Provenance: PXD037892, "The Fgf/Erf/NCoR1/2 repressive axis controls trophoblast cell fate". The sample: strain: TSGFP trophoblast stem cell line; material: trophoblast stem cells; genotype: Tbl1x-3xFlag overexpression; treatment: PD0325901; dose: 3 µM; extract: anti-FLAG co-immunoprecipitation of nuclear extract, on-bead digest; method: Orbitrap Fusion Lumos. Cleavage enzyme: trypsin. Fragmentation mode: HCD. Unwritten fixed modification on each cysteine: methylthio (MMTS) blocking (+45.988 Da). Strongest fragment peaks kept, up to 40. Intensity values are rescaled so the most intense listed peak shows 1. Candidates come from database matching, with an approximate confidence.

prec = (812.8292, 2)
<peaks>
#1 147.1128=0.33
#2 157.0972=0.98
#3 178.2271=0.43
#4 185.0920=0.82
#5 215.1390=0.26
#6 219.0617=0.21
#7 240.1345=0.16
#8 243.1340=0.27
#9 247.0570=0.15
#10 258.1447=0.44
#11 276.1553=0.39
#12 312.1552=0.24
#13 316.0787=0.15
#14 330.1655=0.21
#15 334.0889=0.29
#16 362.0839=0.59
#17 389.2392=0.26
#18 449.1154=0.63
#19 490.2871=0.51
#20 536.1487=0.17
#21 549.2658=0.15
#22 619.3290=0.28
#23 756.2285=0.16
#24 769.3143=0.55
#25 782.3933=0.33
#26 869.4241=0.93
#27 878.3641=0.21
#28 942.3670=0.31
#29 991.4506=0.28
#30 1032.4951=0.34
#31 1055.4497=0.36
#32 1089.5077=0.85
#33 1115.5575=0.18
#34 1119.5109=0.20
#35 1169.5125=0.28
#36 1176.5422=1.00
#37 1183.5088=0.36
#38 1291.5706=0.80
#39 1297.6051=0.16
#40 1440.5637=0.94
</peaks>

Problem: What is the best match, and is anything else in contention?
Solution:
1. SPCDSGYSYETIEK | confident, 99%

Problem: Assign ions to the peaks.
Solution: 147.1128 (y1) | 276.1553 (y2) | 389.2392 (y3) | 490.2871 (y4) | 619.3290 (y5) | 782.3933 (y6) | 869.4241 (y7) | 1032.4951 (y8) | 1089.5077 (y9) | 1176.5422 (y10) | 1291.5706 (y11) | 1440.5637 (y12) | 769.3143 (y13++) | 185.0920 (b2) | 334.0889 (b3) | 449.1154 (b4) | 536.1487 (b5) | 756.2285 (b7) | 258.1447 (y2-H2O) | 316.0787 (b3-H2O) | 157.0972 (a2) | 215.1390 (internal-TI) | 219.0617 (internal-PC-CO) | 243.1340 (internal-IE) | 247.0570 (internal-PC) | 362.0839 (internal-PCD)

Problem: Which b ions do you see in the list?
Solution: b2, b3, b4, b5 and b7.